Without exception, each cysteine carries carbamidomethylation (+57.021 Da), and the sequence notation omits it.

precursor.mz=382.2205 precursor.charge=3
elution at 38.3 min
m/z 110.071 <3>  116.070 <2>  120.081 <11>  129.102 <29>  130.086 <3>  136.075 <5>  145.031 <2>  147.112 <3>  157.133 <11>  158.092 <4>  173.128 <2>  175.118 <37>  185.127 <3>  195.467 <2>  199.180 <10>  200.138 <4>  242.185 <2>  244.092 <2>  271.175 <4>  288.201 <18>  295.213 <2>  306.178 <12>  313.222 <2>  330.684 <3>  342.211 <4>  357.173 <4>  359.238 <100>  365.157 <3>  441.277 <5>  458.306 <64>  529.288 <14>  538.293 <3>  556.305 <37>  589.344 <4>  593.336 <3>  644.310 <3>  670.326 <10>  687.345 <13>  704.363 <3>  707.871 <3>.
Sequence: AKIQDMVAIR
Confidence: 0.99
Also possible: none
Modified residues: none; Molecular formula: C49H89N15O14S; Calculated monoisotopic mass: 1143.6434 Da; Explained intensity: 74%; Taxon: Homo sapiens; Precursor neutral mass: 1143.640 Da; Stretches of unproven order: A1-K2
Peak identities: int(AI-CO) (157.133), y1-NH3 (158.092), y1 (175.118), int(AI) (185.127), b2 (200.138), int(KI) (242.185), int(QD) (244.092), y2-NH3 (271.175), y2 (288.201), b3-H2O (295.213), b3 (313.222), y3-NH3 (342.211), int(IQD) (357.173), y3 (359.238), b4 (441.277), y4 (458.306), b5-H2O (538.293), b5 (556.305), y5 (589.344), b6-NH3 (670.326), b6 (687.345)

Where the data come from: The sample was sourced from Homo sapiens. Proteins were digested with trypsin. The method of fragmentation was HCD.